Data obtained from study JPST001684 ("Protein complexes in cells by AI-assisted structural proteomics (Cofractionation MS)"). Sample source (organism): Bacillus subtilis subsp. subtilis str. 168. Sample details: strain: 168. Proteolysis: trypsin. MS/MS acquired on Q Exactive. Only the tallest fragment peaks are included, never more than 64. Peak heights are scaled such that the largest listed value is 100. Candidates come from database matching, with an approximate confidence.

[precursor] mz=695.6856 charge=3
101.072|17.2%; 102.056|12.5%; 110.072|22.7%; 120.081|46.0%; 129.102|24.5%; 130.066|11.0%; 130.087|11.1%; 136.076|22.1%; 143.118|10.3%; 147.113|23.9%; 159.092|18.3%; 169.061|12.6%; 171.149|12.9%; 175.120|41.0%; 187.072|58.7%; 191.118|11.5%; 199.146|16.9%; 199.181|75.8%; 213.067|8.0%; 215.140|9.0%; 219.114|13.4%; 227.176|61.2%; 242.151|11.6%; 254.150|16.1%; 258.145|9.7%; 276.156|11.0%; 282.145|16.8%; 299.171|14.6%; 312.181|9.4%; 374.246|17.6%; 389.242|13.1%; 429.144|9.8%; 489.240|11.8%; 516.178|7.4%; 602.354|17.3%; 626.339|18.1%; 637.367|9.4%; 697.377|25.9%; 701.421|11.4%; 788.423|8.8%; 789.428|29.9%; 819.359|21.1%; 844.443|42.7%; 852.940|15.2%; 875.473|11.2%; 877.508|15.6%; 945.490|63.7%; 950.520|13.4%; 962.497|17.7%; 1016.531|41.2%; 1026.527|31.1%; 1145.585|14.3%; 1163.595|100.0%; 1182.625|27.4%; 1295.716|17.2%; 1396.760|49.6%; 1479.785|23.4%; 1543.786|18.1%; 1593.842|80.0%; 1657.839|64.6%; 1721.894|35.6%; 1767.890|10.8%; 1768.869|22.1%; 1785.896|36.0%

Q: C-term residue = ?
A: R (arginine).

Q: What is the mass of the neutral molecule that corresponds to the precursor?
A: Mass (neutral) 2084.035 Da, computed as (m/z − 1.00728) × 3.

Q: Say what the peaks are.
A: y1 at 175.120; y5 at 637.367; y8 at 1026.527; y9 at 1182.625; y10 at 1295.716; y11 at 1396.760; y12 at 1543.786; y13 at 1657.839; y14 at 1785.896; b2 at 187.072; y13-CH4SO at 1593.842; y14-CH4SO at 1721.894; y14-H2O at 1767.890; y14-NH3 at 1768.869; b2-H2O at 169.061; b3-H2O at 282.145; a1 at 102.056; int(GLQ) at 299.171; Q immonium at 101.072; Y immonium at 136.076

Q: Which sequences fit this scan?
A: EGLQNM[Oxidation]TLRPYESIVYR - 0.99